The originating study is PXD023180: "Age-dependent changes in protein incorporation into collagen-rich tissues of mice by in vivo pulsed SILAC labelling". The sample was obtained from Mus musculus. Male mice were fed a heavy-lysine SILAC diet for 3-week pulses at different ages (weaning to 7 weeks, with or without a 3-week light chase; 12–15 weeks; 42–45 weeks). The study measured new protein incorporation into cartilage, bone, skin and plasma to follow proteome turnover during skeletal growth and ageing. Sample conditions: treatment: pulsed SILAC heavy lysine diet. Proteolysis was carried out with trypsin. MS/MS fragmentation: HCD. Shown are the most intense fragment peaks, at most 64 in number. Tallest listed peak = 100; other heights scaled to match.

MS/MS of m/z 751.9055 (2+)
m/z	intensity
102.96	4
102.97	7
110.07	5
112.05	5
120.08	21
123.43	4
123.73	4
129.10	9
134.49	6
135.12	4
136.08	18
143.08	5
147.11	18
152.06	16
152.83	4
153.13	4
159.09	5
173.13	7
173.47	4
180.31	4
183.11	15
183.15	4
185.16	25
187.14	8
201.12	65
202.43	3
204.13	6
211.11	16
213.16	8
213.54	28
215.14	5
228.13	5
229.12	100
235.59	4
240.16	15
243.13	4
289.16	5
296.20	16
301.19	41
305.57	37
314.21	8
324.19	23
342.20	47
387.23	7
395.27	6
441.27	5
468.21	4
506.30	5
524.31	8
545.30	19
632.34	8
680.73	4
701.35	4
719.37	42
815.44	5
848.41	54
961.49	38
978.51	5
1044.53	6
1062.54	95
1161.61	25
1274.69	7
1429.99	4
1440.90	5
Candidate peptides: {"EVLVTIESSGTFSK[+6.0201]": "99%"}
Elemental formula: C60[13C]6H109N15O24
Monoisotopic mass: 1501.7971 Da
Matched intensity: 67%
Backbone bonds with an ion: 11 of 13
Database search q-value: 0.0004
Species: Mus musculus
Assigned peaks:
102.96	4	?
102.97	7	?
110.07	5	?
112.05	5	?
120.08	21	F immonium
123.43	4	?
123.73	4	?
129.10	9	?
134.49	6	?
135.12	4	y1-H2O
136.08	18	?
143.08	5	?
147.11	18	?
152.06	16	?
152.83	4	?
153.13	4	y1
159.09	5	?
173.13	7	?
173.47	4	?
180.31	4	?
183.11	15	?
183.15	4	?
185.16	25	int VL-CO
187.14	8	int TI-CO
201.12	65	a2
202.43	3	?
204.13	6	?
211.11	16	b2-H2O
213.16	8	int VL
213.54	28	?
215.14	5	int TI
228.13	5	?
229.12	100	b2
235.59	4	?
240.16	15	y2
243.13	4	int IE
289.16	5	?
296.20	16	?
301.19	41	?
305.57	37	?
314.21	8	a3
324.19	23	b3-H2O
342.20	47	b3
387.23	7	y3
395.27	6	?
441.27	5	b4
468.21	4	?
506.30	5	?
524.31	8	b5-H2O
545.30	19	y5
632.34	8	y6
680.73	4	?
701.35	4	y7-H2O
719.37	42	y7
815.44	5	?
848.41	54	y8
961.49	38	y9
978.51	5	?
1044.53	6	y10-H2O
1062.54	95	y10
1161.61	25	y11
1274.69	7	y12
1429.99	4	?
1440.90	5	?